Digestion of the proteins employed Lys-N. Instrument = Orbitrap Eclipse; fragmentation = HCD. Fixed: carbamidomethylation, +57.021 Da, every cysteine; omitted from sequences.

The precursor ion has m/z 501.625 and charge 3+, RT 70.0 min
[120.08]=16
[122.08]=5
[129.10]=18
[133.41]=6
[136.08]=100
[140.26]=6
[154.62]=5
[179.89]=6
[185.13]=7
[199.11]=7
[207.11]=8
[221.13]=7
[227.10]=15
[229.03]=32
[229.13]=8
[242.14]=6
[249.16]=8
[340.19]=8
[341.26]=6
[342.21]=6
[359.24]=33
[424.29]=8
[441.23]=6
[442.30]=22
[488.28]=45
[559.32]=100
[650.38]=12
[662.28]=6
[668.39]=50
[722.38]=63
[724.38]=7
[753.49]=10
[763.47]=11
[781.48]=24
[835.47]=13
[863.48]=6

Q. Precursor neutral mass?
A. Computed: 1501.853 Da. Method: (m/z − 1.00728) × 3.

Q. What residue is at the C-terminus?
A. Alanine, written A.

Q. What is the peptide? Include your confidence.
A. KVLTPELYAELRA 99%

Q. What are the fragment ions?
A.
mz,ion
136.08,imm(Y)
199.11,TP internal
227.10,PE internal
229.13,y(2)-NH3
340.19,PEL internal
341.26,b(3)
342.21,y(3)-NH3
359.24,y(3)
424.29,b(4)-H2O
441.23,LTPE internal
442.30,b(4)
488.28,y(4)
559.32,y(5)
650.38,b(6)-H2O
668.39,b(6)
722.38,y(6)
753.49,a(7)
763.47,b(7)-H2O
781.48,b(7)
835.47,y(7)

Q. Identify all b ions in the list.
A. b3, b4, b6 and b7.

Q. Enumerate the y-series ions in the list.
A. y3, y4, y5, y6 and y7.